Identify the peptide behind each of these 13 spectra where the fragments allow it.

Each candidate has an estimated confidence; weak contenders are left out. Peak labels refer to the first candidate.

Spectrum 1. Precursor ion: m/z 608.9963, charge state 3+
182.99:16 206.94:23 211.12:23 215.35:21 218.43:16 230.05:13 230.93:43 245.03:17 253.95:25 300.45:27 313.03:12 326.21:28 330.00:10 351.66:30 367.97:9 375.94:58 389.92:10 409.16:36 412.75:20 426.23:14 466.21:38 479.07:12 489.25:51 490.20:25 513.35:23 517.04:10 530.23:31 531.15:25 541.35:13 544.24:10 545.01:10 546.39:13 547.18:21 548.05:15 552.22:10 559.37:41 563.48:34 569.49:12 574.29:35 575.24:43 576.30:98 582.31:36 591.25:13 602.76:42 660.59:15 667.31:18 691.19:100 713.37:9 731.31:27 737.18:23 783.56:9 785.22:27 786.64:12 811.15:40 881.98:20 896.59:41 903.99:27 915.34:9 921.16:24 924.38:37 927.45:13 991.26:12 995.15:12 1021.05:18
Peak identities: {"y1": 375.94, "y2": 489.25, "y4": 691.19, "b5-H3PO4": 713.37, "b5": 811.15, "b6": 924.38}
Putative IDs: {"[TMT6plex]-DS[Phospho]ADLLPLDSLK[TMT6plex]": "confident, 99%"}
Calculated mass: 1823.9687 Da
Intensity explained: 18%
Species: Homo sapiens
Precursor neutral mass: 1823.967 Da

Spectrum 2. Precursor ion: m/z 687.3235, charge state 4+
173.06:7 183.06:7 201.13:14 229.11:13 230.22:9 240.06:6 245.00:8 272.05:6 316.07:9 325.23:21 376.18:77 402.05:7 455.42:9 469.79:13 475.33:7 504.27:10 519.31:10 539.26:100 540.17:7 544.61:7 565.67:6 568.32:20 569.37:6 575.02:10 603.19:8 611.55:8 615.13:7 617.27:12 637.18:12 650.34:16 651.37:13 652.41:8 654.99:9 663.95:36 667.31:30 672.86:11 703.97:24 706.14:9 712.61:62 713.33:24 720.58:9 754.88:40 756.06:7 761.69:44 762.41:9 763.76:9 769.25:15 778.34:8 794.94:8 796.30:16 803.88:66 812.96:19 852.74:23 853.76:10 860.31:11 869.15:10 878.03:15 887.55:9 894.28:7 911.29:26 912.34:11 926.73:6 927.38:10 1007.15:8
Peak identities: {"y1": 376.18, "b6^2+": 469.79, "b7-H3PO4^2+": 504.27, "y2": 539.26, "y2 M+1": 540.17, "b9-H3PO4^2+": 568.32, "b10-H3PO4^2+": 611.55, "b9^2+": 617.27, "y3": 667.31, "b12-H3PO4^2+": 712.61, "b12^2+": 761.69, "b13-H3PO4^2+": 769.25, "y4-H2O": 778.34, "y4": 796.30, "b14-H3PO4^2+ or y13-NH3^2+": 812.96, "b14-H2O^2+": 852.74, "y5-NH3": 894.28, "y5": 911.29, "y5 M+1": 912.34, "b16-H3PO4^2+": 927.38}
Putative IDs: {"[TMT6plex]-RTGS[Phospho]NIS[Phospho]GASSDISLDEQYK[TMT6plex]": "leaning, 75%", "[TMT6plex]-RT[Phospho]GSNIS[Phospho]GASSDISLDEQYK[TMT6plex]": "doubtful, 15%"}
Species: Homo sapiens
Precursor neutral mass: 2745.265 Da

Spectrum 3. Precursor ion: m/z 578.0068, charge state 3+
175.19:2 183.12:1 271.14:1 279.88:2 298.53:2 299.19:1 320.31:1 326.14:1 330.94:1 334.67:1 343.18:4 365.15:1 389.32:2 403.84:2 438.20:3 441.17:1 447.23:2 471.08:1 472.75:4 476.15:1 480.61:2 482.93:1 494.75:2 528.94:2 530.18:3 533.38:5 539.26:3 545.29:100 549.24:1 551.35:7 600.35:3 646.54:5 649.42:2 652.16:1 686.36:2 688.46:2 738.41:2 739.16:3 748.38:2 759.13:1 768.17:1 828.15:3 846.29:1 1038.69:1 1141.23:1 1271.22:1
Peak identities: {"b1": 343.18, "y3": 389.32, "b5^2+": 403.84, "b6-H3PO4^2+": 438.20, "y5": 533.38, "parent-H3PO4^3+": 545.29, "b8-H3PO4^2+": 551.35, "b8^2+": 600.35, "y12-H2O^2+": 686.36, "y10-H3PO4": 1038.69}
Putative IDs: {"[TMT6plex]-IPRPLS[Phospho]LIGSTLR": "confident, 99%"}
Calculated mass: 1731.0011 Da
Intensity explained: 67%
Species: Homo sapiens
Precursor neutral mass: 1730.999 Da

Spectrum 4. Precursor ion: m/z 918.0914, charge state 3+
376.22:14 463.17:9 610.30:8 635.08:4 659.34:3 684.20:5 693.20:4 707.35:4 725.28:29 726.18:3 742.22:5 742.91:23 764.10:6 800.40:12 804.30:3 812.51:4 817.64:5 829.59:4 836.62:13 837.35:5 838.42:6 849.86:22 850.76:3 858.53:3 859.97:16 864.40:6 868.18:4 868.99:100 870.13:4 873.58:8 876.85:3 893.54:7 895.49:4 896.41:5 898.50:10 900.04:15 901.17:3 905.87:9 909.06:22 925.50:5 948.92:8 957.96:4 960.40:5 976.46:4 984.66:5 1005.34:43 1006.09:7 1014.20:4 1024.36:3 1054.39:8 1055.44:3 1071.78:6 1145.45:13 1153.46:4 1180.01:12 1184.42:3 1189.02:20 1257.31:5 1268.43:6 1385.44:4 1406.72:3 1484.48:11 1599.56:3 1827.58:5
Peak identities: {"y1": 376.22, "y2": 463.17, "y3": 610.30, "b10^2+": 693.20, "y4-H2O": 707.35, "y4": 725.28, "y4 M+1": 726.18, "b11^2+": 742.91, "b12^2+": 800.40, "y5": 838.42, "b13^2+": 849.86, "b6-NH3": 868.18, "y13^2+": 876.85, "b14-NH3^2+ or b14-H2O^2+": 905.87, "b15-H3PO4^2+": 909.06, "b15-H2O^2+": 948.92, "b15^2+": 957.96, "b16-H2O^2+": 1005.34, "y7": 1054.39, "y7 M+1": 1055.44, "b17^2+": 1071.78, "b18^2+": 1145.45, "y8": 1153.46, "b19-H2O^2+": 1180.01, "y19-H3PO4^2+": 1184.42, "b19^2+": 1189.02, "b9": 1257.31, "y9": 1268.43, "b10": 1385.44, "b11": 1484.48, "b12": 1599.56, "b14": 1827.58}
Putative IDs: {"[TMT6plex]-GQESSS[Phospho]DQEQVDVESIDFSK[TMT6plex]": "doubtful, 35%", "[TMT6plex]-GQESS[Phospho]SDQEQVDVESIDFSK[TMT6plex]": "doubtful, 35%", "[TMT6plex]-GQES[Phospho]SSDQEQVDVESIDFSK[TMT6plex]": "doubtful, 30%"}
Species: Homo sapiens
Precursor neutral mass: 2751.252 Da

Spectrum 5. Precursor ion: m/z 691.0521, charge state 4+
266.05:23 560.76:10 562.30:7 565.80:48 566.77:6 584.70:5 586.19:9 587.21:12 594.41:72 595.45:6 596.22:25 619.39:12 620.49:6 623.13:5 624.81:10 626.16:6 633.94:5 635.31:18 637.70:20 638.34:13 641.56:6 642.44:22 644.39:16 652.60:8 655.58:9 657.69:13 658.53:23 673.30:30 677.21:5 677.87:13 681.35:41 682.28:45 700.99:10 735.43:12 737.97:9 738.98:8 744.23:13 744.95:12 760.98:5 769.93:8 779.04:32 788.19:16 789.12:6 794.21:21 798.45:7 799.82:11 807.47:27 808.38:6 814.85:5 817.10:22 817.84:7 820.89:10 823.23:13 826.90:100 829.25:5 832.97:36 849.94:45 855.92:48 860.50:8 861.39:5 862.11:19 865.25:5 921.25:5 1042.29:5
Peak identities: none made
Putative IDs: unidentified
Precursor neutral mass: 2760.179 Da

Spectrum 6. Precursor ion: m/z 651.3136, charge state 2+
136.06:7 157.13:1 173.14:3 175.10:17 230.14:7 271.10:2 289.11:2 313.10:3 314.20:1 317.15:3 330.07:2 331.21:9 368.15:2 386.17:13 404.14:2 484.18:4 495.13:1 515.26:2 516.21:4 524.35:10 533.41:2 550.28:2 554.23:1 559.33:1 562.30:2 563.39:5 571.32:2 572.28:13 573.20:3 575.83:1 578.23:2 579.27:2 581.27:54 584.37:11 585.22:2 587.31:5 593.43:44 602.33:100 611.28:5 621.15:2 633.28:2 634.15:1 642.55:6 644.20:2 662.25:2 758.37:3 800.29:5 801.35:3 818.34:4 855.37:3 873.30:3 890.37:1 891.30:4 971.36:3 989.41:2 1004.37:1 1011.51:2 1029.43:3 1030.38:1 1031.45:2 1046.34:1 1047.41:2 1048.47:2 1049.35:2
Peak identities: {"y1": 175.10, "y2-H2O": 313.10, "b1": 317.15, "y2": 331.21, "b2-H3PO4": 386.17, "b2": 484.18, "b8-H3PO4^2+": 515.26, "b4-H3PO4": 554.23, "b3": 581.27, "parent-H3PO4^2+": 602.33, "b6-H3PO4": 758.37, "y7": 818.34, "b7-H3PO4": 873.30, "b7": 971.36, "b8-H3PO4": 1029.43, "b8-H3PO4 M+1": 1030.38}
Putative IDs: {"[TMT6plex]-SS[Phospho]PAFGDRR": "confident, 98%"}
Calculated mass: 1300.6128 Da
Intensity explained: 54%
Species: Homo sapiens
Precursor neutral mass: 1300.613 Da

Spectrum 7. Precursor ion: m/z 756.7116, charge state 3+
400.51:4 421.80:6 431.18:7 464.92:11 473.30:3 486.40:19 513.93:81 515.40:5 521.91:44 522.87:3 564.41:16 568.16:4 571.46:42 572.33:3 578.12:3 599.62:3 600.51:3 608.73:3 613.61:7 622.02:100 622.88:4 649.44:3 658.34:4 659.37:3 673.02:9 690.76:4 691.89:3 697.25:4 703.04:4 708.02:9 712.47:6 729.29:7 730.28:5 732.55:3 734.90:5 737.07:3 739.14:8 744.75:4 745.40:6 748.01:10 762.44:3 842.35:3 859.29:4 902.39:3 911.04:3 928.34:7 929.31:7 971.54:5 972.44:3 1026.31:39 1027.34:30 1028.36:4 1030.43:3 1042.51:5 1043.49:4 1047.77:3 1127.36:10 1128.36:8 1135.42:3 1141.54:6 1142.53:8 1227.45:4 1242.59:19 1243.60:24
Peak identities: {"y3": 431.18, "y8-H3PO4^2+ or y7^2+": 464.92, "b7^2+": 486.40, "y8^2+": 513.93, "b8^2+": 521.91, "y9^2+": 564.41, "b9^2+": 571.46, "y4": 578.12, "b10^2+": 622.02, "b4": 658.34, "b5": 729.29, "y6": 762.44, "b6": 842.35, "y8-H3PO4": 928.34, "y7": 929.31, "b7": 971.54, "b7 M+1": 972.44, "y8": 1026.31, "y8 M+1": 1027.34, "b8": 1042.51, "b8 M+1": 1043.49, "y9": 1127.36, "y9 M+1": 1128.36, "b9": 1141.54, "b10": 1242.59}
Putative IDs: {"[TMT6plex]-VNQSALEAVTPS[Phospho]PSFQQR": "fairly confident, 85%", "[TMT6plex]-VNQSALEAVTPSPS[Phospho]FQQR": "doubtful, 10%"}
Calculated mass: 2267.1150 Da
Intensity explained: 71%
Species: Homo sapiens
Precursor neutral mass: 2267.113 Da

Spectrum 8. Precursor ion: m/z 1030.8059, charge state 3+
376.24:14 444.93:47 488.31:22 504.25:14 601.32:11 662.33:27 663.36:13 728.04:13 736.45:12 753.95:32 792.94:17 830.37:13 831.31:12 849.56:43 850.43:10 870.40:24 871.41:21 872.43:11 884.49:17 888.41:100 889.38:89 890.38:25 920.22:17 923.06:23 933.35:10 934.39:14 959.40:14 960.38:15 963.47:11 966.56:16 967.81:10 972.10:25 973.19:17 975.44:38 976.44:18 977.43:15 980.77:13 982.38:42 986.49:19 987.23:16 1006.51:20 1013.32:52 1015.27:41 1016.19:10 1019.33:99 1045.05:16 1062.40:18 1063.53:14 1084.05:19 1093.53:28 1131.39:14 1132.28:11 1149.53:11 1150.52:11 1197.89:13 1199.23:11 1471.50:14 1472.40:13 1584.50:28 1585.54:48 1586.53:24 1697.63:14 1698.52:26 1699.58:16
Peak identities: none made
Putative IDs: not identified
Precursor neutral mass: 3089.396 Da

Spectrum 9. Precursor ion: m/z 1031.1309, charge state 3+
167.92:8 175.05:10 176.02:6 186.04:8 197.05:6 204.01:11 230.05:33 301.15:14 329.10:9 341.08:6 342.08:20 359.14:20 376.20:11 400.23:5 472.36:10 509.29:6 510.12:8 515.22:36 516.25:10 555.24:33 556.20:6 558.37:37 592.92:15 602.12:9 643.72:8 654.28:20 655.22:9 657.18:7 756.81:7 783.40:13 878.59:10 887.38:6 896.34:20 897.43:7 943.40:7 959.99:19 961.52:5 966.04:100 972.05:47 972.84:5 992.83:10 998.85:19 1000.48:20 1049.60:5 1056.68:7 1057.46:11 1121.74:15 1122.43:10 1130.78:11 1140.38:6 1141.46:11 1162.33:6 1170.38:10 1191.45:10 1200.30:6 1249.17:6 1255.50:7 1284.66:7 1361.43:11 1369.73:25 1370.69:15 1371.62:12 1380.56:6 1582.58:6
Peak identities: {"y1": 175.05, "y4^2+": 230.05, "a1": 301.15, "b1": 329.10, "y3-H2O": 341.08, "y3-NH3": 342.08, "y3": 359.14, "b2": 400.23, "b5^2+": 472.36, "b3": 515.22, "b3 M+1": 516.25, "y5": 555.24, "y5 M+1": 556.20, "b7^2+": 558.37, "b8-H3PO4^2+": 592.92, "y6": 654.28, "y6 M+1": 655.22, "b9-H3PO4^2+": 657.18, "y7": 783.40, "y8 or y15-H2O^2+": 896.34, "b5": 943.40, "parent-H3PO4^3+": 998.85, "b6": 1000.48, "b15-H3PO4^2+": 1049.60, "y10-H2O": 1122.43, "y10": 1140.38, "b17-H3PO4^2+": 1170.38, "y11": 1255.50, "y14-H3PO4": 1582.58}
Putative IDs: {"[TMT6plex]-VADAK[TMT6plex]GDS[Phospho]ES[Phospho]EEDEDLEVPVPSR": "confident, 99%"}
Calculated mass: 3090.3725 Da
Intensity explained: 48%
Species: Homo sapiens
Precursor neutral mass: 3090.371 Da

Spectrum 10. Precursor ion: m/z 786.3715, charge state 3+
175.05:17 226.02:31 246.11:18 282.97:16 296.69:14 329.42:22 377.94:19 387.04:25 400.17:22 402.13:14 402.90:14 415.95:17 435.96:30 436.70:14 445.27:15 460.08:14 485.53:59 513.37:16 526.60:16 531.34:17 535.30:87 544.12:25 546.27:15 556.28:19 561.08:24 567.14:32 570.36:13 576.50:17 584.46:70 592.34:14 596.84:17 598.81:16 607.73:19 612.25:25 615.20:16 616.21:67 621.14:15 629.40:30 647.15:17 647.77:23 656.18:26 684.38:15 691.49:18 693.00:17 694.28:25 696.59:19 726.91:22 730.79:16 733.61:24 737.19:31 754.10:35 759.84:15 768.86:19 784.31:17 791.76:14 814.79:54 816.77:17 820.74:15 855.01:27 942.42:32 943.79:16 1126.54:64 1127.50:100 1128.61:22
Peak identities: {"y1": 175.05, "y2": 246.11, "b4-H3PO4^2+": 329.42, "y4": 400.17, "b6^2+": 485.53, "y5": 513.37, "b8-H3PO4^2+": 567.14, "y6 or a3": 612.25, "b8^2+ or b9-H3PO4^2+": 616.21, "y13^2+": 621.14, "b4-H2O": 737.19, "parent-H3PO4^3+": 754.10, "y8": 784.31, "y10": 942.42, "y12": 1126.54}
Putative IDs: {"[TMT6plex]-S[Phospho]RSDVDM[Oxidation]DPSSATAVLGPAR": "tentative, 50%", "[TMT6plex]-SRS[Phospho]DVDM[Oxidation]DPSSATAVLGPAR": "tentative, 50%"}
Precursor neutral mass: 2356.093 Da

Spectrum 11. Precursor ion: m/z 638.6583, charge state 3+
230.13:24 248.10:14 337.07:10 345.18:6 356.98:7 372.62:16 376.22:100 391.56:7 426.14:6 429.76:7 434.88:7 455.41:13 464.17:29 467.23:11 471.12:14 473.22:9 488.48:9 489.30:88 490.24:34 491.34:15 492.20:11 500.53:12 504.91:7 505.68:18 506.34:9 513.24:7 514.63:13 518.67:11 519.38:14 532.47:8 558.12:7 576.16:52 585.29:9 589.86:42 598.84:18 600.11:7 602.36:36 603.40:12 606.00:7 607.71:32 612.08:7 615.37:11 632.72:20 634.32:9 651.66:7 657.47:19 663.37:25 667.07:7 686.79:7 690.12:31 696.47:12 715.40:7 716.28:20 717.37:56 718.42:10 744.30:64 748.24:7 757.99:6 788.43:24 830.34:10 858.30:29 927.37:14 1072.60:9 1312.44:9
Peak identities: {"b5^2+": 337.07, "b1": 345.18, "b6^2+": 372.62, "y1": 376.22, "b7^2+": 429.76, "b8-H3PO4^2+": 464.17, "y2": 489.30, "y2 M+1": 490.24, "b8^2+": 513.24, "b9-H3PO4^2+": 514.63, "b4-H2O": 558.12, "b4": 576.16, "y3": 602.36, "y3 M+1": 603.40, "b11-H3PO4^2+": 607.71, "parent-H2O^3+": 632.72, "a6": 716.28, "y4": 717.37, "y4 M+1": 718.42, "b6": 744.30, "y5": 788.43, "b7": 858.30, "b8-H3PO4": 927.37, "y8-H3PO4": 1072.60, "b11": 1312.44}
Putative IDs: {"[TMT6plex]-DSSGPANS[Phospho]TADLLK[TMT6plex]": "fairly confident, 90%", "[TMT6plex]-DSSGPANST[Phospho]ADLLK[TMT6plex]": "doubtful, 10%"}
Calculated mass: 1912.9549 Da
Intensity explained: 60%
Species: Homo sapiens
Precursor neutral mass: 1912.953 Da

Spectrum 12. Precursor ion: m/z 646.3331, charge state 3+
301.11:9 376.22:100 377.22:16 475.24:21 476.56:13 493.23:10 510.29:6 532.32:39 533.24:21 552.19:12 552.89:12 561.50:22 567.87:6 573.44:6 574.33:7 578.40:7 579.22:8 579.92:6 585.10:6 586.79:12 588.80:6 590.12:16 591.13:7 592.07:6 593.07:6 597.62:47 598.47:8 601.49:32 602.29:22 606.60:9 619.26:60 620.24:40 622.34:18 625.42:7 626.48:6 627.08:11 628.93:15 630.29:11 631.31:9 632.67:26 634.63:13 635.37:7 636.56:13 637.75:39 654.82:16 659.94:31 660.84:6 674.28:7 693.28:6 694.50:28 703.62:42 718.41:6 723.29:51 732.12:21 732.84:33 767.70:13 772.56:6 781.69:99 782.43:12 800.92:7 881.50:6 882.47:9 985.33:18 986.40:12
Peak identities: {"b1": 301.11, "y1": 376.22, "y1 M+1": 377.22, "y2": 475.24, "y7^2+": 476.56, "b7^2+": 493.23, "y3": 532.32, "y9-H2O^2+": 552.89, "b9-H3PO4^2+ or y9^2+": 561.50, "y4": 619.26, "b4-H2O": 630.29, "b10^2+": 659.94, "b11^2+": 703.62, "y5": 718.41, "b13^2+": 781.69, "b7": 985.33, "b7 M+1": 986.40}
Putative IDs: {"[TMT6plex]-APSYS[Phospho]GLSM[Oxidation]VSGVK[TMT6plex]": "tentative, 55%", "[TMT6plex]-APS[Phospho]YSGLSM[Oxidation]VSGVK[TMT6plex]": "doubtful, 35%"}
Species: Homo sapiens
Precursor neutral mass: 1935.977 Da

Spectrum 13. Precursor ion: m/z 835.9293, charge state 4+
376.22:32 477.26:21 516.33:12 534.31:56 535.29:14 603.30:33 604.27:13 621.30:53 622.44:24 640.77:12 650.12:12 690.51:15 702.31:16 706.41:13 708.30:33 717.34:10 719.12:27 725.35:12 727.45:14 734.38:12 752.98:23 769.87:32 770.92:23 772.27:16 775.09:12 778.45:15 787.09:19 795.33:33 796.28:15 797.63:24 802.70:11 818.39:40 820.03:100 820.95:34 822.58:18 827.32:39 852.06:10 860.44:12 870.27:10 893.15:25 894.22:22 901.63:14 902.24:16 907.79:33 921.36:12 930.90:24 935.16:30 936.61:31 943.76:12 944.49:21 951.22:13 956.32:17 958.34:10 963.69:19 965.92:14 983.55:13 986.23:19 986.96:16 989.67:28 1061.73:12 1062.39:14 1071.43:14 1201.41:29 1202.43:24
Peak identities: {"y1": 376.22, "y2": 477.26, "y3": 534.31, "y3 M+1": 535.29, "y4-H2O": 603.30, "y4": 621.30, "y4 M+1": 622.44, "y5-NH3": 717.34, "y5": 734.38, "y14^2+": 778.45, "b5": 795.33, "b5 M+1": 796.28, "b12^2+": 820.03, "y15^2+": 852.06, "b6-H3PO4": 860.44, "y16^2+": 901.63, "b6": 958.34, "y17^2+": 965.92, "b8": 1201.41, "b8 M+1": 1202.43}
Putative IDs: {"[TMT6plex]-S[Phospho]ATLLYDQPLQVFTGSSSSSDLISGTK[TMT6plex]": "tentative, 55%", "[TMT6plex]-SAT[Phospho]LLYDQPLQVFTGSSSSSDLISGTK[TMT6plex]": "tentative, 40%"}
Species: Homo sapiens
Precursor neutral mass: 3339.688 Da

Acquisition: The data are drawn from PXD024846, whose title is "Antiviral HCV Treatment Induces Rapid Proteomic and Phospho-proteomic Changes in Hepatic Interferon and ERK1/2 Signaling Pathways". The sample derives from Homo sapiens. The study asks how the liver proteome and phosphoproteome change when chronic hepatitis C is treated with direct-acting antivirals. Paired liver biopsies from 8 patients, taken before and immediately after treatment, were TMT-labelled and analysed for global proteins and phosphopeptides. Instrument: Orbitrap Fusion. Low-resolution MS/MS; allow 0.5 m/z on fragment masses.